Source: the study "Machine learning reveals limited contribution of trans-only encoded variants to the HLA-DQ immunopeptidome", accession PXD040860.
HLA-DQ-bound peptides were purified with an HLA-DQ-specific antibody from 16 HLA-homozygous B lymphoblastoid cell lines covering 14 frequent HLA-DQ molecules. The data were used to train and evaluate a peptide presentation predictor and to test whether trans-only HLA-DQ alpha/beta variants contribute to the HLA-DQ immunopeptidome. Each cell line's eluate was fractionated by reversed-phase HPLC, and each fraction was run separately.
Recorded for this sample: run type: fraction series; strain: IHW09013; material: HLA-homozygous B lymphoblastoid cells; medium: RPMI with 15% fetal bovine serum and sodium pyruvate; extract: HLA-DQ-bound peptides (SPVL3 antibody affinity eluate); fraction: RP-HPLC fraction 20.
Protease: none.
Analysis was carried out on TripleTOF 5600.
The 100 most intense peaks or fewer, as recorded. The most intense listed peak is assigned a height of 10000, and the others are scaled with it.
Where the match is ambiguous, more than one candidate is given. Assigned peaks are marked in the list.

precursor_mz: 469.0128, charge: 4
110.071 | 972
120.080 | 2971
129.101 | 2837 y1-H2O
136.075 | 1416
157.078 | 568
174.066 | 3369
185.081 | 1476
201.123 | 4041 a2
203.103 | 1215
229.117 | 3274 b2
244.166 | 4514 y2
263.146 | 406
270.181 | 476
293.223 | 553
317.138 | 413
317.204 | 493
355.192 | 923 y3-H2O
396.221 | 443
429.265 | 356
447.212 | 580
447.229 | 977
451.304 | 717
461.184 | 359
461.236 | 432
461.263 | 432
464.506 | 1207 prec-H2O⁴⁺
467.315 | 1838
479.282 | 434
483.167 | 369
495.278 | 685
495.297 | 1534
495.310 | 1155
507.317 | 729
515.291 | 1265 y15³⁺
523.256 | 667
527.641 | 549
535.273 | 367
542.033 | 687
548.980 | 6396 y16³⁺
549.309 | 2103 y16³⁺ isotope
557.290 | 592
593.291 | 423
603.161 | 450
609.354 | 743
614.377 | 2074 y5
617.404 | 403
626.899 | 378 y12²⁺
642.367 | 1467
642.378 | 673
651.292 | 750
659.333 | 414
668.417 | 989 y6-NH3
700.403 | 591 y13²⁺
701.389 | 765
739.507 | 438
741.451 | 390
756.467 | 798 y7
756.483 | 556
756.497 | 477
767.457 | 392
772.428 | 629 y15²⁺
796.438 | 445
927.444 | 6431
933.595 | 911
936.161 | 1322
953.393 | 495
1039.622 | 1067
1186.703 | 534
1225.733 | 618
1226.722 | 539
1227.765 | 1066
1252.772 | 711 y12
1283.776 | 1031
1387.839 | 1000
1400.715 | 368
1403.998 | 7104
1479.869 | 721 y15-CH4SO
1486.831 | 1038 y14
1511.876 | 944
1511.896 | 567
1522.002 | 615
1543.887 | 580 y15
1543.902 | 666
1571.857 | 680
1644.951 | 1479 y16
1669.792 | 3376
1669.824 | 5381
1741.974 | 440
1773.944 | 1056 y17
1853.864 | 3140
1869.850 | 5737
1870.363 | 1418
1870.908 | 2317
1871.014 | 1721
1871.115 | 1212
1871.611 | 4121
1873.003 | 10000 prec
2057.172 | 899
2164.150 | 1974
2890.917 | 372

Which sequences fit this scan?
VETGSM(+15.99)GARLVAAKLEPK
P(correct): 99%

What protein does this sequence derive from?
Transmembrane 9 superfamily member 2 (TM9SF2, Q99805), residues 221 to 238.

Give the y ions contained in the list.
y2, y5, y7, y12, y13, y14, y15, y16 and y17.

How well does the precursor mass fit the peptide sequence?
Error +4.4 ppm vs. calculated m/z 469.0107.